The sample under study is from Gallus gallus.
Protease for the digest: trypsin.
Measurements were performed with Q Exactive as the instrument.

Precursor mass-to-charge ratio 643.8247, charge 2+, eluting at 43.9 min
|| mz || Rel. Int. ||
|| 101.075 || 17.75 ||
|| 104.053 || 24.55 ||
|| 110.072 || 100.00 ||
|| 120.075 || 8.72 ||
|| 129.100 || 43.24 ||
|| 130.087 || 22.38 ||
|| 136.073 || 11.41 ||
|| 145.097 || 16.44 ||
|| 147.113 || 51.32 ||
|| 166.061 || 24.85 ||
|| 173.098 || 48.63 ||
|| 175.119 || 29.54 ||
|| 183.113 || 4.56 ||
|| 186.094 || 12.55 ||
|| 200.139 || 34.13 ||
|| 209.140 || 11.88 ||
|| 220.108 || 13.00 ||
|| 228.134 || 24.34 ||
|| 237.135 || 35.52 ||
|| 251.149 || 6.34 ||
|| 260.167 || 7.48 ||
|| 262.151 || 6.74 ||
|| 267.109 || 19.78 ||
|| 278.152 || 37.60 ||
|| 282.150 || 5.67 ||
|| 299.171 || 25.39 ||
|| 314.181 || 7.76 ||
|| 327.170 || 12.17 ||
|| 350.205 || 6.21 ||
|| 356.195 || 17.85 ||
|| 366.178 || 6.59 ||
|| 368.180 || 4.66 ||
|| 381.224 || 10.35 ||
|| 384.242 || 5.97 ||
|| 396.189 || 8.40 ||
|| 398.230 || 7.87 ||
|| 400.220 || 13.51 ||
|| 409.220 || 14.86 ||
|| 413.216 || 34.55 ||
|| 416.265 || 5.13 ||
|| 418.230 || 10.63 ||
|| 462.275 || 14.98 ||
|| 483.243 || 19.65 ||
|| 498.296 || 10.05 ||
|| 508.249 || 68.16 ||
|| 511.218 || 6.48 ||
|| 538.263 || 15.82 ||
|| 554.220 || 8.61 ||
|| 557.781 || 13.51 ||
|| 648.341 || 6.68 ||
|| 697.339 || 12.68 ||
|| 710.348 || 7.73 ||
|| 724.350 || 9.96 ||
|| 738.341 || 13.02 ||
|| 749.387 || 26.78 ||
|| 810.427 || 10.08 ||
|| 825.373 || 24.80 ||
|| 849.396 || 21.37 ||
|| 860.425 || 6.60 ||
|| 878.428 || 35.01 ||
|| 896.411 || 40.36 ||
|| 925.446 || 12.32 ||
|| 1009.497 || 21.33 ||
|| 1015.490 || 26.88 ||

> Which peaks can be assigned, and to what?
147.11: y1 +K
278.15: y2 +M
462.28: y4 +AL
648.34: y6 +AD
749.39: y7 +T
878.43: y8 +E
1015.49: y9 +H
508.25: y9^2
557.78: y10^2 +V
409.22: b4
538.26: b5 +E
710.35: b7 +TA
825.37: b8 +D
896.41: b9 +A
1009.50: b10 +L
130.09: y1-NH3
860.43: y8-H2O
145.10: a2
381.22: a4
209.14: int VH-CO
237.14: int VH
267.11: int HE
366.18: int VHE
104.05: imm(M)
110.07: imm(H)

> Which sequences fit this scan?
TAVHETADALMK
Est. probability: 0.99

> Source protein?
Ran GTPase-activating protein 1 (RCJMB04_19c24, Q5ZJD2), residues 481 to 492; the same sequence is also encoded elsewhere (other genes: 1).

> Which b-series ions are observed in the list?
b4, b5, b7, b8, b9 and b10.